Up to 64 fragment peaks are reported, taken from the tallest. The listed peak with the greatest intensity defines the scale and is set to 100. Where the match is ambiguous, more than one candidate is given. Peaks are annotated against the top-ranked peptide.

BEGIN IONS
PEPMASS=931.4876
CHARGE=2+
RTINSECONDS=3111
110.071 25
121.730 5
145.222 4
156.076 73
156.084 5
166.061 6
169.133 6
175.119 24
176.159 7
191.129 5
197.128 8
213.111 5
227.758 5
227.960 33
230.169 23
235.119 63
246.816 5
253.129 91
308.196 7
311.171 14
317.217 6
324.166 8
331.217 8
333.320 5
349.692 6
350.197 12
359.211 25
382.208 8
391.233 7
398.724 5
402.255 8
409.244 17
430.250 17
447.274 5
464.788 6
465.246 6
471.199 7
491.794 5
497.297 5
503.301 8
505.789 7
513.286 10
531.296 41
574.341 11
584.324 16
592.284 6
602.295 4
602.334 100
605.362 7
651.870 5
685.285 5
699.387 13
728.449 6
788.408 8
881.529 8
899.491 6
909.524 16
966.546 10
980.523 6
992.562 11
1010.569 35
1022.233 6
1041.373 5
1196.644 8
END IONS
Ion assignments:
mz,ion
110.071,imm H
156.076,y1
169.133,internal PV-CO
197.128,internal PV
230.169,intact tag
235.119,y2-H2O
253.129,y2
308.196,internal PPL
311.171,internal PVN
324.166,y3
331.217,a1
359.211,b1
382.208,internal PVNA
402.255,a2
409.244,internal PPLT
430.250,b2
471.199,y4
503.301,a3
513.286,b3-H2O
531.296,b3
574.341,a4
584.324,b4-H2O
592.284,y6-CH4SO
602.334,b4
605.362,internal PPLTPV
699.387,b5
788.408,y8-CH4SO
881.529,a7
899.491,precursor-CH4SO 2+
909.524,b7
992.562,b8-H2O
1010.569,b8
1196.644,y12-CH4SO
Proposed sequence: (tmt)-EATAPPLTPVNAM(ox)APH
P(correct): 0.98
PTMs: a TMT 6/10/11-plex tag on the N-terminus and oxidation on M13 | Matched intensity: 76% | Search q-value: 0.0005 | Protein: Rac GTPase-activating protein 1 (tum, Q9N9Z9) | Residues: 286-301 | Precursor neutral mass: 1860.961 Da | Specificity: one end was not made by the enzyme | Residues whose order the peaks leave open: P6-L7, P9-A12

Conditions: The biological material was derived from Drosophila melanogaster. Sample details: material: embryos; time: 18-24 h after egg laying; extract: anti-HA immunoprecipitation; mixed conditions: BRWD3-HA IP and Oregon-R control IP, 3 replicates each. The peptides come from proteins digested with trypsin. Acquisition details: instrument Orbitrap Fusion, fragmentation HCD.